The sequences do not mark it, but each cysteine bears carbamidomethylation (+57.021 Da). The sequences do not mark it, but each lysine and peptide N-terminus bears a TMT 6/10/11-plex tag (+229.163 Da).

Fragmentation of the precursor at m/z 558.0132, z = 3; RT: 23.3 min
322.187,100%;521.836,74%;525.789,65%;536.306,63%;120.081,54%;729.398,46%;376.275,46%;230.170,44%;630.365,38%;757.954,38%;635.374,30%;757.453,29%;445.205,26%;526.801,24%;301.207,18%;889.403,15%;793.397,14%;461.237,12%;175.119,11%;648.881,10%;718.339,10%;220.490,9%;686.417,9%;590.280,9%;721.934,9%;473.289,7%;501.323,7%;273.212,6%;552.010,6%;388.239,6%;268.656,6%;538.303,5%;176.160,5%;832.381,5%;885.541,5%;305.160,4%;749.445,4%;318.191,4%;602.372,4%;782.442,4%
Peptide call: ASLEPPKDK (very high)
Modified residues: only the fixed ones; Calculated monoisotopic mass: 1671.0176 Da; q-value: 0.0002; From protein: Arginine--tRNA ligase (argS, A0ABX6NAA8); Precursor neutral mass: 1671.018 Da; Order not shown by the fragments: P5-D8
Fragment matches: y1+ 376.275, y5++ 521.836, y8++ 686.417, b1+ 301.207, b2+ 388.239, b3+ 501.323, b4+ 630.365, b8++ 648.881, y2-H2O+ 473.289, a1+ 273.212, a4+ 602.372, p-H2O+++ 552.010, cleaved tag 230.170

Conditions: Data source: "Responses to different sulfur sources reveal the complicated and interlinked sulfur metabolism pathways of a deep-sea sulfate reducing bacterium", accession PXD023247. Species of origin: Oceanidesulfovibrio marinus. Sample details: run type: fraction series; strain: CS1; material: cells. Digestion: trypsin. Note that the data were acquired on Q Exactive Plus with HCD fragmentation.